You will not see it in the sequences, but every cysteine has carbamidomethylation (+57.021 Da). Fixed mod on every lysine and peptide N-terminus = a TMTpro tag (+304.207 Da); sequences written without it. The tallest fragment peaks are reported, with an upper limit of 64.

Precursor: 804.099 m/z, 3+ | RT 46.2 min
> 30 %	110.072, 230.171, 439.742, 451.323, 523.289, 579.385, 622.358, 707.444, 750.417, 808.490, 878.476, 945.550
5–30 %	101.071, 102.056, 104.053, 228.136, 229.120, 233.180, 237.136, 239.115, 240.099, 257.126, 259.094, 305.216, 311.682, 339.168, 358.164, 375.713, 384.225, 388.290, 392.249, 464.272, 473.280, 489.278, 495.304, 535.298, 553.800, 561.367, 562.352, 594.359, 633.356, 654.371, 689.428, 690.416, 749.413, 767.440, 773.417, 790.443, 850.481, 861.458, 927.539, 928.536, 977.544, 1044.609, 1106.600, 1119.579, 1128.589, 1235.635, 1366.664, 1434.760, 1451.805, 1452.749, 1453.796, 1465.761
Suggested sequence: SMVQQVEEMVHTQQK (confidence 0.99)
Theoretical neutral mass: 2409.2641 Da
Share of listed intensity explained: 77%
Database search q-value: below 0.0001
Source protein: Palmdelphin (Palmd, Q9JHU2)
Position in protein: 331-345
Species: Mus musculus
Observed mass: 2409.275 Da
Order not shown by the fragments: none
Ions assigned: 101.07 imm. Q | 102.06 imm. E | 104.05 imm. M | 110.07 imm. H | 228.14 internal VQ | 229.12 internal VE | 237.14 internal VH | 239.12 internal HT | 257.13 internal QQ | 259.09 internal EE | 305.22 tag ion | 358.16 internal VEE | 392.25 b1 | 451.32 y1 | 464.27 y5-H2O++ | 473.28 y5++ | 495.30 a2 | 523.29 b2 | 562.35 y2-NH3 | 579.39 y2 | 594.36 a3 | 622.36 b3 | 689.43 y3-H2O | 690.42 y3-NH3 | 707.44 y3 | 750.42 b4 | 808.49 y4 | 850.48 a5 | 861.46 b5-NH3 | 878.48 b5 | 927.54 y5-H2O | 928.54 y5-NH3 | 945.55 y5 | 977.54 b6 | 1044.61 y6 | 1106.60 b7 | 1235.64 b8 | 1366.66 b9 | 1465.76 b10

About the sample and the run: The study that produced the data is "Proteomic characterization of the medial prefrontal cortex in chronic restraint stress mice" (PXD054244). The analysed material came from Mus musculus. Conditions of this sample: material: medial prefrontal cortex. Protein cleavage by trypsin. Instrument = Orbitrap Fusion Lumos.